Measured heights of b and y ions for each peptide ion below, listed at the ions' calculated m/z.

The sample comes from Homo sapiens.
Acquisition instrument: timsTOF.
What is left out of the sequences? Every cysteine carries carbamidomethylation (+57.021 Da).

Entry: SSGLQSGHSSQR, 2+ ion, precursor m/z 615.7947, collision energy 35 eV
pic 390.21 intensité 51 "y3"
pic 473.24 intensité 52 "b5"
pic 477.24 intensité 70 "y4"
pic 614.30 intensité 81 "y5"
pic 671.32 intensité 44 "y6"
pic 758.35 intensité 88 "y7"
pic 886.41 intensité 100 "y8"
pic 999.50 intensité 18 "y9"
pic 1056.47 intensité 57 "b11"
pic 1056.52 intensité 35 "y10"

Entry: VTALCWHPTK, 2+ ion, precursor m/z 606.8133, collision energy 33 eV
pic 201.12 intensité 44 "b2"
pic 248.16 intensité 35 "y2"
pic 345.21 intensité 100 "y3"
pic 482.27 intensité 54 "y4"
pic 668.35 intensité 45 "y5"
pic 731.35 intensité 29 "b6"
pic 828.38 intensité 55 "y6"
pic 868.41 intensité 23 "b7"
pic 941.47 intensité 42 "y7"
pic 1012.50 intensité 36 "y8"
pic 1113.55 intensité 26 "y9"

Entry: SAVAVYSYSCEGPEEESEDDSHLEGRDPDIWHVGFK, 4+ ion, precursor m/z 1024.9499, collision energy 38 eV
pic 258.14 intensité 64 "b3"
pic 329.18 intensité 24 "b4"
pic 428.25 intensité 100 "b5"
pic 450.27 intensité 42 "y4"
pic 591.31 intensité 47 "b6"
pic 678.35 intensité 39 "b7"
pic 834.93 intensité 82 "y14²⁺"
pic 841.41 intensité 61 "b8"
pic 928.44 intensité 73 "b9"
pic 946.97 intensité 45 "y16²⁺"
pic 1274.54 intensité 26 "b12"

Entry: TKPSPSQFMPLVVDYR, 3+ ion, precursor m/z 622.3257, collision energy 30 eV
pic 338.18 intensité 16 "y2"
pic 431.25 intensité 74 "y7²⁺"
pic 437.23 intensité 34 "b8²⁺"
pic 453.21 intensité 41 "y3"
pic 502.75 intensité 23 "b9²⁺"
pic 552.28 intensité 76 "y4"
pic 598.32 intensité 11 "b6"
pic 651.35 intensité 37 "y5"
pic 657.35 intensité 36 "b12²⁺"
pic 726.37 intensité 31 "y12²⁺"
pic 726.38 intensité 51 "b7"
pic 764.43 intensité 39 "y6"
pic 818.41 intensité 36 "y14²⁺"
pic 861.48 intensité 100 "y7"
pic 873.45 intensité 19 "b8"
pic 992.52 intensité 18 "y8"
pic 1004.49 intensité 28 "b9"
pic 1214.62 intensité 5 "b11"
pic 1267.65 intensité 10 "y10"

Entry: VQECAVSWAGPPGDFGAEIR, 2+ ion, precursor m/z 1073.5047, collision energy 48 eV
pic 488.28 intensité 36 "y4"
pic 517.21 intensité 100 "b4"
pic 588.24 intensité 19 "b5"
pic 687.31 intensité 25 "b6"
pic 692.37 intensité 48 "y6"
pic 807.40 intensité 23 "y7"
pic 864.42 intensité 65 "y8"
pic 961.47 intensité 30 "y9"
pic 1031.46 intensité 33 "b9"
pic 1058.53 intensité 8 "y10"
pic 1088.48 intensité 60 "b10"
pic 1115.55 intensité 75 "y11"
pic 1186.59 intensité 37 "y12"
pic 1372.66 intensité 23 "y13"
pic 1459.70 intensité 46 "y14"

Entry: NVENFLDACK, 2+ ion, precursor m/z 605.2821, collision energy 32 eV
pic 307.14 intensité 34 "y2"
pic 343.16 intensité 41 "b3"
pic 378.18 intensité 100 "y3"
pic 457.20 intensité 60 "b4"
pic 493.21 intensité 76 "y4"
pic 606.29 intensité 52 "y5"
pic 753.36 intensité 44 "y6"
pic 867.40 intensité 100 "y7"
pic 996.45 intensité 51 "y8"
pic 1095.51 intensité 50 "y9"

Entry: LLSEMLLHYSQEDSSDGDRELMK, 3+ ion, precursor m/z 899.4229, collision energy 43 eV
pic 278.15 intensité 13 "y2"
pic 314.21 intensité 23 "b3"
pic 424.72 intensité 100 "y7²⁺"
pic 443.25 intensité 43 "b4"
pic 525.75 intensité 29 "y9²⁺"
pic 569.26 intensité 36 "y10²⁺"
pic 574.29 intensité 14 "b5"
pic 626.78 intensité 32 "y11²⁺"
pic 676.38 intensité 33 "y5"
pic 687.37 intensité 37 "b6"
pic 798.84 intensité 38 "y14²⁺"
pic 800.46 intensité 11 "b7"
pic 823.89 intensité 45 "b14²⁺"
pic 880.38 intensité 52 "y15²⁺"
pic 937.52 intensité 20 "b8"
pic 948.91 intensité 43 "y16²⁺"
pic 963.46 intensité 21 "y8"
pic 1005.45 intensité 34 "y17²⁺"
pic 1010.94 intensité 26 "b18²⁺"
pic 1050.49 intensité 21 "y9"
pic 1061.99 intensité 32 "y18²⁺"
pic 1127.51 intensité 43 "y19²⁺"
pic 1137.52 intensité 9 "y10"
pic 1192.03 intensité 24 "y20²⁺"
pic 1210.06 intensité 35 "b21²⁺"
pic 1235.55 intensité 29 "y21²⁺"
pic 1275.58 intensité 21 "b22²⁺"
pic 1381.59 intensité 23 "y12"
pic 1444.71 intensité 44 "b12"

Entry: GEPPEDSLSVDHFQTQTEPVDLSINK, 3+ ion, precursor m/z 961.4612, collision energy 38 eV
pic 443.26 intensité 100 "y8²⁺"
pic 510.22 intensité 46 "b5"
pic 574.36 intensité 44 "y5"
pic 810.42 intensité 65 "y14²⁺"
pic 885.50 intensité 27 "y8"
pic 985.99 intensité 37 "y17²⁺"
pic 999.44 intensité 37 "b18²⁺"
pic 1014.55 intensité 7 "y9"